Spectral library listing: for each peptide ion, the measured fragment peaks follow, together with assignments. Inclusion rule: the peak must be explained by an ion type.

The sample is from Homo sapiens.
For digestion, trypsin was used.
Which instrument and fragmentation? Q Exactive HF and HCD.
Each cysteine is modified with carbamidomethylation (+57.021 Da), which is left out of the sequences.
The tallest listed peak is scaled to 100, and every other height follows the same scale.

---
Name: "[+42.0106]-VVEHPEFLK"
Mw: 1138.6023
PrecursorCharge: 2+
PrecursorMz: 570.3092
peak_mz: [120.081, 129.102, 130.086, 142.086, 147.113, 201.123, 213.160, 227.103, 229.118, 241.155, 249.098, 260.197, 267.108, 366.177, 374.172, 385.714, 407.265, 487.255, 507.256, 633.360, 733.349, 752.408, 770.418, 852.422, 880.417, 899.461, 998.531]
I: [100, 43, 24, 11, 46, 22, 12, 8, 14, 19, 8, 13, 13, 8, 15, 11, 10, 6, 17, 55, 9, 8, 15, 10, 16, 15, 12]
label: ["F immonium", "y1-H2O", "y1-NH3", "b1", "y1", "internal VE-CO", "a2", "internal PE", "internal VE", "b2", "internal EH-H2O", "y2", "internal EH", "internal VEH", "internal PEF", "y6²⁺", "y3", "internal PEFL", "b4", "y5", "b6", "y6-H2O", "y6", "a7", "b7", "y7", "y8"]
Assignment confidence: 99%

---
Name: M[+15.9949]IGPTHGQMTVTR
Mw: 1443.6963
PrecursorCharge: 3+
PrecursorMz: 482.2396
peak_mz: [175.119, 233.132, 375.237, 465.234, 476.283, 592.795, 607.323, 735.380, 792.403, 929.462]
I: [87, 100, 19, 58, 33, 69, 42, 22, 79, 27]
label: ["y1", "a2", "y3", "y8²⁺", "y4", "y11²⁺", "y5", "y6", "y7", "y8"]
Assignment confidence: 99%

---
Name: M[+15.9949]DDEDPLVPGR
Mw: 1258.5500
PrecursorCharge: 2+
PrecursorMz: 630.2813
peak_mz: [175.119, 199.072, 263.070, 312.167, 314.098, 329.193, 378.096, 428.261, 507.138, 604.155, 622.168, 638.398, 753.424, 882.465, 997.493]
I: [21, 7, 16, 8, 5, 100, 10, 9, 5, 5, 9, 65, 7, 6, 6]
label: ["y1", "b2-CH4SO", "b2", "y3-NH3", "b3-CH4SO", "y3", "b3", "y4", "b4", "b5-H2O", "b5", "y6", "y7", "y8", "y9"]
Assignment confidence: 99%

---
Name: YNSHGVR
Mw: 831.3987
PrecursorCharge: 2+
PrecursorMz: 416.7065
peak_mz: [136.076, 158.092, 175.119, 234.638, 261.088, 331.209, 335.175, 468.268, 555.299, 669.342]
I: [37, 21, 100, 4, 4, 8, 4, 5, 12, 7]
label: ["Y immonium", "y1-NH3", "y1", "y4²⁺", "b2-NH3", "y3", "y6²⁺", "y4", "y5", "y6"]
Assignment confidence: 95%

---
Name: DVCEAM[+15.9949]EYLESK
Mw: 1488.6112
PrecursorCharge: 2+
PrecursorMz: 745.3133
peak_mz: [129.102, 130.086, 133.043, 136.076, 147.113, 187.108, 215.103, 234.145, 345.177, 361.118, 363.188, 375.135, 476.272, 639.336, 768.377, 915.413, 922.450, 986.450, 1051.491, 1115.490]
I: [39, 13, 68, 17, 25, 100, 27, 41, 14, 16, 16, 13, 15, 15, 13, 14, 21, 27, 18, 12]
label: ["y1-H2O", "y1-NH3", "C(cam) immonium", "Y immonium", "y1", "a2", "b2", "y2", "y3-H2O", "internal CEA", "y3", "b3", "y4", "y5", "y6", "y7", "y8-CH4SO", "y8", "y9-CH4SO", "y9"]
Assignment confidence: 99%